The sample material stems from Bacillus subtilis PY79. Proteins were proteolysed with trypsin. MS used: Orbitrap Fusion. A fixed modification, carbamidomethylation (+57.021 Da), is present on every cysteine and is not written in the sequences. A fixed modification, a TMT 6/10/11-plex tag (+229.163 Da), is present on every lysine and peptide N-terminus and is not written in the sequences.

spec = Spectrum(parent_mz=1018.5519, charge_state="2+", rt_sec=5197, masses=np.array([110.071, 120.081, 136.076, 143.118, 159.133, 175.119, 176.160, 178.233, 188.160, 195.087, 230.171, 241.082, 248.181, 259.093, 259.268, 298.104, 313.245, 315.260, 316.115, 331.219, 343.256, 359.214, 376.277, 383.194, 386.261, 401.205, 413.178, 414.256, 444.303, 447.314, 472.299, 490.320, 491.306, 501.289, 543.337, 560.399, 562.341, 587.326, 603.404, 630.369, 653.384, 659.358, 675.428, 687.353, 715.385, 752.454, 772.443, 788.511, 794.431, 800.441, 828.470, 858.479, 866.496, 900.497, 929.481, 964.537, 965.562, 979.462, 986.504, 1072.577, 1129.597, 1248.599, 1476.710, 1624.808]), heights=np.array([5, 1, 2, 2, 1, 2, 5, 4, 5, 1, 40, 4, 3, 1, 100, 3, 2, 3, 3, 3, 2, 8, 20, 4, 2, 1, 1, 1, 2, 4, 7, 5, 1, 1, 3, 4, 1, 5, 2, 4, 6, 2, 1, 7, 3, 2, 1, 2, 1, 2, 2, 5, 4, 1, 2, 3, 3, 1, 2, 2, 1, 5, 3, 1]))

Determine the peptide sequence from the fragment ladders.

The precursor's neutral mass is 2035.089 Da, given m/z 1018.5519 and charge 2+.

y ions in order from the C-terminus, measured from water plus a proton (19.018):
y1 376.277: +357.259 = K(+229.16)
y2 491.306: +115.029 = D
y3 562.341: +71.035 = A
y5 794.431: +232.090 = a gap that may be M + T (this step gives no order)
y7 964.537: +170.106 = a gap that may be A + V, or G + L/I (this step gives no order)
From: last y ion; to: whole peptide (MH+); difference: 1071.56 = unidentified residues

b ladder as read from the N-terminus, with a proton (1.007) as the base:
b1 359.214: +358.207 = E with the terminal +229.16
b2 472.299: +113.085 = L/I
b3 543.337: +71.038 = A
b4 630.369: +87.032 = S
b6 858.479: +228.110 = a gap that may be D + L/I, or E + V, or M + P (this step gives no order)
b8 1072.577: +214.098 = a gap that may be D + V (this step gives no order)
b9 1129.597: +57.020 = G

b 1129.597 plus y 794.431 differs from the neutral mass plus two protons by 113.08 = L/I

Putting the steps together: ELAS<gap 228.110><gap 214.098>GL<gap 232.090>ADK. This is not a full sequence. L stands for leucine or isoleucine, which have the same mass.

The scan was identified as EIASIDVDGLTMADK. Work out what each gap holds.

Gap 228.110 -> ID (228.111)
Gap 214.098 -> VD (214.095)
Gap 232.090 -> TM (232.088)
The whole peptide comes to 2035.091 Da, against 2035.089 measured.

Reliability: 99%
Peak identities:
y1	376.277
y2	491.306
y3	562.341
y5	794.431
y7	964.537
b1	359.214
b2	472.299
b3	543.337
b4	630.369
b6	858.479
b8	1072.577
b9	1129.597
a1	331.219
a2	444.303
intact tag	230.171